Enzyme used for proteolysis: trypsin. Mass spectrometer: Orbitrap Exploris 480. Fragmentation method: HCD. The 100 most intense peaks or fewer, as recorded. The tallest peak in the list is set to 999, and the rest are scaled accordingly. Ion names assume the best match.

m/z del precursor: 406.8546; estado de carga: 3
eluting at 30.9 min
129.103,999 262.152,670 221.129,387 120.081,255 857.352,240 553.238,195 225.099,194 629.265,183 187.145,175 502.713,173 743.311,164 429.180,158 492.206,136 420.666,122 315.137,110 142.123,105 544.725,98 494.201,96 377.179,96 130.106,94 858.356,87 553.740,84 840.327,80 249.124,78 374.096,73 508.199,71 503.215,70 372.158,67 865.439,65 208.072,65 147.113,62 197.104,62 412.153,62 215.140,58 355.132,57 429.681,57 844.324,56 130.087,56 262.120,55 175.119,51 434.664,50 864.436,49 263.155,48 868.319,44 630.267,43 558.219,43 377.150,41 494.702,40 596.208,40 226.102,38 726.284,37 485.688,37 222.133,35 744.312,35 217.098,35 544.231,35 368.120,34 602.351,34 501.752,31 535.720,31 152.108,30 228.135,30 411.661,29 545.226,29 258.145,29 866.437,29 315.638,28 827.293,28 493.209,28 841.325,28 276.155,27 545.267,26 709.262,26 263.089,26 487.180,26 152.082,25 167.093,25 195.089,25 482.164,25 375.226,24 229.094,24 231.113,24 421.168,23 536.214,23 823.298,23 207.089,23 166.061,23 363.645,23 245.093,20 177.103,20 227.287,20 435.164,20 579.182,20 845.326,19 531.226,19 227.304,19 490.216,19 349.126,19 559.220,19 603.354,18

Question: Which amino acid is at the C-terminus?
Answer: Arginine, R.

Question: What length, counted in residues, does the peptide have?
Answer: Residues: 10.

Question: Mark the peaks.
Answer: 262.15 is y2, 221.13 is int TF-28, 120.08 is imm. F, 857.35 is y7, 553.24 is y9(2+), 629.27 is y5, 187.15 is a2, 502.71 is y8(2+), 743.31 is y6, 429.18 is y7(2+), 492.21 is y4, 420.67 is y7-17(2+), 315.14 is y5(2+), 544.73 is y9-17(2+), 494.20 is y8-17(2+), 377.18 is y3, 858.36 is y7 M+1, 553.74 is y9(2+) M+1, 840.33 is y7-17, 249.12 is int TF, 503.22 is y8(2+) M+1, 372.16 is y6(2+), 215.14 is b2, 429.68 is y7(2+) M+1, 262.12 is int FN, 175.12 is y1, 263.16 is y2 M+1, 630.27 is y5 M+1, 494.70 is y8-17(2+) M+1, 726.28 is y6-17, 222.13 is int TF-28 M+1, 744.31 is y6 M+1, 544.23 is y9-18(2+), 368.12 is int HDD, 545.23 is y9-17(2+) M+1, 315.64 is y5(2+) M+1, 493.21 is y4 M+1, 841.33 is y7-17 M+1, 482.16 is int NHDD, 229.09 is int NN, 231.11 is int TF-18, 421.17 is y7-17(2+) M+1, 363.65 is y6-17(2+)

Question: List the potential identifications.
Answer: ITFNNHDDSR
Probability: 99%

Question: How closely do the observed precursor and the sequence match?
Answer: The theoretical value, m/z 406.8548, yields a relative error of -0.4 ppm.